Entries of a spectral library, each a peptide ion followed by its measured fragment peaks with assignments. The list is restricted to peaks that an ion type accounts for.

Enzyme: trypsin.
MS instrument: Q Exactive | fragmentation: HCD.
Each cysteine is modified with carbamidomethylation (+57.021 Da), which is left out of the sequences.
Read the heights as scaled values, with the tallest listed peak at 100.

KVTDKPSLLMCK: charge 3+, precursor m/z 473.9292
129.10[100] "y1-H2O"
130.09[11] "y1-NH3"
133.04[7] "imm. C(cam)"
147.11[18] "y1"
307.14[22] "y2"
424.72[5] "y7++"
438.18[14] "y3"
488.77[5] "y8++"
551.27[12] "y4"
733.37[14] "y6-H2O"
751.38[8] "y6"
848.43[24] "y7"
How sure: 0.99